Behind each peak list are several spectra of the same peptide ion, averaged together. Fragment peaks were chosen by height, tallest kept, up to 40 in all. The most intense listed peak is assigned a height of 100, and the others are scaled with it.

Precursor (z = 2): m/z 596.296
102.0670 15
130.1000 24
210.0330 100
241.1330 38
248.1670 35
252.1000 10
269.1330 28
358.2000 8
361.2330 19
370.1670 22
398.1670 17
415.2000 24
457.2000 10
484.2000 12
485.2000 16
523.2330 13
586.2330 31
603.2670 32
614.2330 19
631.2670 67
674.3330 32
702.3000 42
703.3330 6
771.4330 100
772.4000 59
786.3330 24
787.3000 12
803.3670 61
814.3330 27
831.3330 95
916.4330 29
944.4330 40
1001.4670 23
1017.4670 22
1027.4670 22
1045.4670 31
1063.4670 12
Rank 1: REESEAELTK
Conf.: confident
Modifications: none; Formula: C48H82N14O21; Matched intensity: 50%; Cleavages seen: 6 of 9; Source protein: Protein piccolo (Pclo, Q9JKS6); Protein positions: 2269-2278; Species: Rattus norvegicus; Order not fixed by the main ion series: R1-E3, S4-E5
Assigned peaks: 831.3330 is b7, 631.2670 is b5, 702.3000 is b6, 944.4330 is b8, 248.1670 is y2, 603.2670 is a5, 1045.4670 is b9, 916.4330 is a8, 269.1330 is b2-NH3, 814.3330 is b7-NH3, 415.2000 is b3, 1027.4670 is b9-H2O, 1017.4670 is y9-H2O, 614.2330 is b5-NH3, 361.2330 is y3, 398.1670 is b3-NH3, 485.2000 is b4-NH3, 523.2330 is b9²⁺, 484.2000 is b4-H2O

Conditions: Taxon: Rattus norvegicus. Precursor fragmentation: CID.